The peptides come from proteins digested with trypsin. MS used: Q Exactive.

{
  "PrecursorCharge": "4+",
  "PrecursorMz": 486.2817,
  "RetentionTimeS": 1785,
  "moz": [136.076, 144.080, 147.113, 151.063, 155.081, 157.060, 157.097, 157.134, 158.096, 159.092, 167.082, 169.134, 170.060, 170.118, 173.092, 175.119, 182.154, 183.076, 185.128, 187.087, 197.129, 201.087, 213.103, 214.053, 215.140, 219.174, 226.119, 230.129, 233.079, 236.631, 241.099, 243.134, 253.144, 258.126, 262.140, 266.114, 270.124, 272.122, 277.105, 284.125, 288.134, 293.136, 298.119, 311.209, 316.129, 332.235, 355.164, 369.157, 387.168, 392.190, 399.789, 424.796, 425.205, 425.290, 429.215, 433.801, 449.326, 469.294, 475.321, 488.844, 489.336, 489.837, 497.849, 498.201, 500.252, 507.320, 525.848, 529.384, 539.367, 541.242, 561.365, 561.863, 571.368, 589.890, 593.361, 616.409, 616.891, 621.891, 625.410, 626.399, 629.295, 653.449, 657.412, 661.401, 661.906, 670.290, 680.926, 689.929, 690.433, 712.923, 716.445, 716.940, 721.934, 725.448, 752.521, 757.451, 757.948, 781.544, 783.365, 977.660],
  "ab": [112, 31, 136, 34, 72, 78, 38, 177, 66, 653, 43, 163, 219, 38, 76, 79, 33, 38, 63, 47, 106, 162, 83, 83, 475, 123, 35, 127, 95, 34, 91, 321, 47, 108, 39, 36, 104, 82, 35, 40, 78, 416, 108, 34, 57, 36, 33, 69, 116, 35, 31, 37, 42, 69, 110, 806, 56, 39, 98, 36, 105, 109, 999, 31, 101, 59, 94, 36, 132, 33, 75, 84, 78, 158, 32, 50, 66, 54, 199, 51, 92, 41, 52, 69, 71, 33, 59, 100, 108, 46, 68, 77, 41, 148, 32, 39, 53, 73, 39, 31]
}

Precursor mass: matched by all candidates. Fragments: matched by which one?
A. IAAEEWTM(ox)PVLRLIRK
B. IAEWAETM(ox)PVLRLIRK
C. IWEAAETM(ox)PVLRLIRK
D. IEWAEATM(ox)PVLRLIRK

Candidate D, IEWAEATM(ox)PVLRLIRK. Counting the matched b and y ions gives 9 for A, 11 for B, 12 for C and 15 for D.

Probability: 99%
Peak annotations:
147.113: y1
159.092: imm. W
215.140: a2
243.134: b2
332.235: y8+++
369.157: int(EWA-H2O)
387.168: int(EWA)
399.789: y6++
429.215: b3
449.326: y7++
489.336: y8-NH3++
489.837: y8-NH3++ M+1
497.849: y8++
500.252: b4
529.384: y4
539.367: y9-CH4SO++
571.368: y9++
589.890: y10-CH4SO++
621.891: y10++
625.410: y11-CH4SO++
629.295: b5
657.412: y11++
689.929: y12-CH4SO++
690.433: y12-CH4SO++ M+1
712.923: y12-H2O++
721.934: y12++
725.448: y13-CH4SO++
757.451: y13++
757.948: y13++ M+1
781.544: y6-NH3
783.365: b7-H2O
977.660: y8-NH3